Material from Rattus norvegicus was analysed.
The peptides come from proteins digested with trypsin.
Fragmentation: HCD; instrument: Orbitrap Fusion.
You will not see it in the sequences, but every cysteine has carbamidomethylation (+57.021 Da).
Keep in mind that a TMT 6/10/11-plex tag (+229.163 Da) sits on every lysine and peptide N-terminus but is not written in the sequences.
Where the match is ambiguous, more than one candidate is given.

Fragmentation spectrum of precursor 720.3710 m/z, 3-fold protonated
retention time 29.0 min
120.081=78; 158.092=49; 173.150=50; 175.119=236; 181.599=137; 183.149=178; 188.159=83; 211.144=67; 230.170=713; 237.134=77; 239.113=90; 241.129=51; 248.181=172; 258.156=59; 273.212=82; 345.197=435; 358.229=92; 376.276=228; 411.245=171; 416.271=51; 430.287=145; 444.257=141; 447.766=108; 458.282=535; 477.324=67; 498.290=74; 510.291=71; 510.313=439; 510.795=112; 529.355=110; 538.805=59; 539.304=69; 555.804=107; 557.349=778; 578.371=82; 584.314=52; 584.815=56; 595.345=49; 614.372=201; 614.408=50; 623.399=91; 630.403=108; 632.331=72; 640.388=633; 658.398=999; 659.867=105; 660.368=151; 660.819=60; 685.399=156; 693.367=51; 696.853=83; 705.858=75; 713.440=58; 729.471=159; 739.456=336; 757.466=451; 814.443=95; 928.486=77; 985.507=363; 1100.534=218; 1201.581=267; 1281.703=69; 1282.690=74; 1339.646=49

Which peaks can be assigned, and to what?
158.092 is y1-NH3; 175.119 is y1; 230.170 is cleaved tag; 237.134 is internal VH; 239.113 is internal HT; 258.156 is y2-CH4SO; 345.197 is b1; 430.287 is a2; 444.257 is y4-CH4SO; 447.766 is b6++; 458.282 is b2; 498.290 is b7++; 529.355 is a3; 555.804 is b8++; 557.349 is b3; 584.314 is b9++; 584.815 is b9++ M+1; 630.403 is a4; 632.331 is b10-H2O++; 640.388 is b4-H2O; 658.398 is b4; 685.399 is y6-CH4SO; 696.853 is b11-H2O++; 705.858 is b11++; 729.471 is a5; 739.456 is b5-H2O; 757.466 is b5; 814.443 is y7-CH4SO; 928.486 is y8-CH4SO; 985.507 is y9-CH4SO; 1100.534 is y10-CH4SO; 1201.581 is y11-CH4SO

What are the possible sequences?
DLVTVHTDGNEQLSVM[Oxidation]R
Match probability: 0.99
Other contenders: -

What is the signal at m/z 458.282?
The signal at m/z 458.282 is annotated b2: the first 2 residues (DL), charge 1+.